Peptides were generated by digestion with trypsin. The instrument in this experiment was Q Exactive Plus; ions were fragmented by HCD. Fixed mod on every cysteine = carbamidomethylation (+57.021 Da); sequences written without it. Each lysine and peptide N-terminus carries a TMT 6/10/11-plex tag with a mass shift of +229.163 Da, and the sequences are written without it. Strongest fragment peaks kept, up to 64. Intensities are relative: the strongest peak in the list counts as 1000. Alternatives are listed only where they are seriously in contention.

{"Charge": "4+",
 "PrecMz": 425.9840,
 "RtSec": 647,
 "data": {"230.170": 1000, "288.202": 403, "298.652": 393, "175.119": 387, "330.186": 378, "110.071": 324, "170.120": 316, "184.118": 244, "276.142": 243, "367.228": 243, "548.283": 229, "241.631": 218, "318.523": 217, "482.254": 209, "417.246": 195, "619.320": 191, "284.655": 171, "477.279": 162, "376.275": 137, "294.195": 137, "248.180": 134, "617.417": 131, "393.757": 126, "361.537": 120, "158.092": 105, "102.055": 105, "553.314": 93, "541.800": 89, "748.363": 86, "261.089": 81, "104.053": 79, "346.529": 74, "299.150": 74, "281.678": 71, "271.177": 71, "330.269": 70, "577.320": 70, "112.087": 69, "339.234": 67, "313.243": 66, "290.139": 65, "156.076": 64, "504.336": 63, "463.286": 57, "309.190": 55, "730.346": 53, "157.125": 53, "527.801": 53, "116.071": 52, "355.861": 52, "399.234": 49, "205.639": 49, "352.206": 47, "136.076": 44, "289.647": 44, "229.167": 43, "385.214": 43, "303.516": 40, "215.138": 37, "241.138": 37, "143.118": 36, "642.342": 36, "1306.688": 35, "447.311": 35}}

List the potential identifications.
HDNKEAMEIR, probability 0.99

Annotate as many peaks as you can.
imm E 102.06, imm M 104.05, imm H 110.07, imm R-NH3 112.09, y1-NH3 158.09, y1 175.12, b1^2+ 184.12, intact tag 230.17, b2^2+ 241.63, int ME 261.09, y2-NH3 271.18, y2 288.20, b3-H2O^2+ 289.65, b3-NH3^2+ 290.14, b3^2+ 298.65, b4^3+ 318.52, a1 339.23, b5^3+ 361.54, b1 367.23, b6^3+ 385.21, y3-H2O 399.23, y3 417.25, b4^2+ 477.28, b2 482.25, b5^2+ 541.80, y4 548.28, y7^2+ 553.31, b6^2+ 577.32, y5 619.32, y6-H2O 730.35, y6 748.36